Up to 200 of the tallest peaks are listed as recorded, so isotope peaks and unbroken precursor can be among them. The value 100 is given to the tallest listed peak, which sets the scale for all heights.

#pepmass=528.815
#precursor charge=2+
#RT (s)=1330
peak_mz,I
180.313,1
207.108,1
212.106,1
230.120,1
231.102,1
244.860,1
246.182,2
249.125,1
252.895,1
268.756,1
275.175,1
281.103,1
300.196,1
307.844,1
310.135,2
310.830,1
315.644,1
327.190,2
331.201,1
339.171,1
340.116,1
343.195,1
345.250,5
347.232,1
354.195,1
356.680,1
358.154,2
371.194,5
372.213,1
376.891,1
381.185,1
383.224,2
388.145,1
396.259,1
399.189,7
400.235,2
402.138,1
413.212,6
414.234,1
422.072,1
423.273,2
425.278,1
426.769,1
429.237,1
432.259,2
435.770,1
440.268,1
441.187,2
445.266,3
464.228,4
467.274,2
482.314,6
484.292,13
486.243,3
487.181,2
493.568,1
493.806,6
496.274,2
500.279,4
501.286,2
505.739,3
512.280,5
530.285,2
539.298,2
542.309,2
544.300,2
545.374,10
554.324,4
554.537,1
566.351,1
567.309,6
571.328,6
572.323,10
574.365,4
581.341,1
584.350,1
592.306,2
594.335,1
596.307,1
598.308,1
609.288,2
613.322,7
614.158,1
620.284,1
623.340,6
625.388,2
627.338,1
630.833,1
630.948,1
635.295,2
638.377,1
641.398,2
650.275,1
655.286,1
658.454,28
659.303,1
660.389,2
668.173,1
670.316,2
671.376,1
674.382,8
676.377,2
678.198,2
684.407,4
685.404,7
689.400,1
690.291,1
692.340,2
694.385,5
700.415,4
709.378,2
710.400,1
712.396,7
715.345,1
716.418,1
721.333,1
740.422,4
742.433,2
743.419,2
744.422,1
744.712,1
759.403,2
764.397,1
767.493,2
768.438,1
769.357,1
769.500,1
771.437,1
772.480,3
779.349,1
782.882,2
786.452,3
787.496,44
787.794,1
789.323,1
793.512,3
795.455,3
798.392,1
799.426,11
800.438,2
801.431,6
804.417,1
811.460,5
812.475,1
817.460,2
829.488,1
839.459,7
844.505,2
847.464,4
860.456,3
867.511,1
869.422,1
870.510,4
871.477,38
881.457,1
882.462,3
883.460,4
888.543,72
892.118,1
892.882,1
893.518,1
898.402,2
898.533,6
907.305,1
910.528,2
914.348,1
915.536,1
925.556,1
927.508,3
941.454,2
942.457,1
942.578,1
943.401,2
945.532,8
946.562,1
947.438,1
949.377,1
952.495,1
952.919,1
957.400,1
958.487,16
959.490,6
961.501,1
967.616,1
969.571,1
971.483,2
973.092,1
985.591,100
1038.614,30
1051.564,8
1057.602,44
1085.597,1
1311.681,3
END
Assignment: APTELTVVVK (prob. 0.90)
Modifications: none; Formula: C48H85N11O15; Monoisotopic mass: 1055.6227 Da; Share of listed intensity explained: 39%; Neutral mass: 1055.615 Da; Order not fixed by the main ion series: none
Fragment matches: y(2) (246.182) | y(3) (345.250) | a(4) (371.194) | b(4) (399.189) | y(8)-H2O^2 (435.770) | y(9)-H2O^2 (484.292) | y(5) (545.374) | b(6) (613.322) | y(6) (658.454) | b(7)-H2O (694.385) | b(7) (712.396) | y(7) (787.496) | b(8) (811.460) | y(8) (888.543) | b(9) (910.528) | y(9) (985.591)

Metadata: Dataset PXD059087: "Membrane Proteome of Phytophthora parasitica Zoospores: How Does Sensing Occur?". Sample origin: Phytophthora nicotianae. Sample conditions: material: zoospore flagella membrane fraction; time: zoospore stage; medium: V8 liquid medium, then 2% water agar for 7 days, zoospores released in water; extract: membrane-enriched (Mem-PER), SDS-PAGE gel band in-gel tryptic digest. The protease used was trypsin. Mass spectrometer used: timsTOF Pro.